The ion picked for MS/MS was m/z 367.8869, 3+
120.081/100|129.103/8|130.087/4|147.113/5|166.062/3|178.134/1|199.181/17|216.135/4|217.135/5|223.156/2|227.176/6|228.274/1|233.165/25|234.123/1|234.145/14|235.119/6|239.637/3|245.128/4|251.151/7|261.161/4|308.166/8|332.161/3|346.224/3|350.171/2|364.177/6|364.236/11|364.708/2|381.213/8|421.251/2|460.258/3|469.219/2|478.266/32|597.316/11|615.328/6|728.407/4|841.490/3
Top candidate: FILLHPFSK
Assignment confidence: confident
PTMs: none
Formula: C56H84N12O11
Calculated monoisotopic mass: 1100.6383 Da
Error: +0.6 ppm
Cleavages seen: 7 of 8
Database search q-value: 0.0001
Protein: Glucose-methanol-choline oxidoreductase N-terminal domain-containing protein (A0A8R2R6N7)
Protein positions: 456-464
Species: Bombyx mori
Residues whose order the peaks leave open: F1-I2
Fragment assignments: 120.08 = imm(F) | 129.10 = y1-H2O | 130.09 = y1-NH3 | 147.11 = y1 | 199.18 = int IL-CO | 216.14 = y2-H2O | 217.14 = int PF-CO | 223.16 = int LH-CO | 227.18 = int IL | 233.17 = a2 | 234.15 = y2 | 235.12 = int HP | 239.64 = y4^2 | 245.13 = int PF | 251.15 = int LH | 261.16 = b2 | 308.17 = y5^2 | 332.16 = int PFS | 364.24 = int LLH | 364.71 = y6^2 | 381.21 = y3 | 421.25 = y7^2 | 460.26 = y4-H2O | 469.22 = int HPFS | 478.27 = y4 | 597.32 = y5-H2O | 615.33 = y5 | 728.41 = y6 | 841.49 = y7

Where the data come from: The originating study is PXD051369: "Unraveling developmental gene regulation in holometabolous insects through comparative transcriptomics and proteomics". Taxon: Bombyx mori. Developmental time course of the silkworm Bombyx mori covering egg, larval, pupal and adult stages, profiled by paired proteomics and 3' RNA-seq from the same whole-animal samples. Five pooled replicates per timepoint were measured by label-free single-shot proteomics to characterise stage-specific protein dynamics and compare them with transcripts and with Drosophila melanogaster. Conditions of this sample: material: whole animal; time: egg, freshly laid (white); stage: egg. Proteins were proteolysed with trypsin. Instrument = Orbitrap Exploris 480; fragmentation = HCD.